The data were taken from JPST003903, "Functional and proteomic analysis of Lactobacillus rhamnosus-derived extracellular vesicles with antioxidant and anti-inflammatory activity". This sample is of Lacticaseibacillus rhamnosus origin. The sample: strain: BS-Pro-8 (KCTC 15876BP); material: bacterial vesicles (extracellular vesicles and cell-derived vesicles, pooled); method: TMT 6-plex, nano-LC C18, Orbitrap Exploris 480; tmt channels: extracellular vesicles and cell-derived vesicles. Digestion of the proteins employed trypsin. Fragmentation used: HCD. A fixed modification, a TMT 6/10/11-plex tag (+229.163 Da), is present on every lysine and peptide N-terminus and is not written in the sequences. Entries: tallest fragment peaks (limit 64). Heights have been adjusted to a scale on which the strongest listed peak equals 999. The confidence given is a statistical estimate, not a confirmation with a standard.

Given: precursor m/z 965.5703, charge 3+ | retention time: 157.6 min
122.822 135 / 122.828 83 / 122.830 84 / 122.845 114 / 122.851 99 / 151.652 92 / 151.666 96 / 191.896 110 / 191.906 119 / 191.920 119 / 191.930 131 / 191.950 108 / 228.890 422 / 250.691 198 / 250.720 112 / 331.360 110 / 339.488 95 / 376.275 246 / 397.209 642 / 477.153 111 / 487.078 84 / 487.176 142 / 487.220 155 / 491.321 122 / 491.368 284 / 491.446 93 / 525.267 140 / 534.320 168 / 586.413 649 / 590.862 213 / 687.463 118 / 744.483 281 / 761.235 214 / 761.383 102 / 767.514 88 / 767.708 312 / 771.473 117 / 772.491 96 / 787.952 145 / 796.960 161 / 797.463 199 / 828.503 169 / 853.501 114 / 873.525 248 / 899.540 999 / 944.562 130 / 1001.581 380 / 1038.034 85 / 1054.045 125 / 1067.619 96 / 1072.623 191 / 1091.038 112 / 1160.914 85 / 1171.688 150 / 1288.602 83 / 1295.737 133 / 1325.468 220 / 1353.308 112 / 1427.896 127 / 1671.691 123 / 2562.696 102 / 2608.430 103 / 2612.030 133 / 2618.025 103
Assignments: y1 +K (376.275), y3 +PL (586.413), y4 +T (687.463), y5 +G (744.483), y6 +E (873.525), y7 +A (944.562), y8 +G (1001.581), y9 +A (1072.623), y10 +V (1171.688), b5 (771.473), b6 +G (828.503), b7 +A (899.540), b9 +PA (1067.619), b11 +ID (1295.737), internal PAID (397.209)
Candidate peptides: {"VETVIGAPAIDLTTLVAGAEGTPLK": 0.99}
Molecular formula: C125[13C]8H226N28[15N]2O40
Bonds covered: 14 of 24
Neutral mass: 2893.689 Da
Order not fixed by the main ion series: V1-I5, P8-A9, I10-D11, L12-L15, P23-L24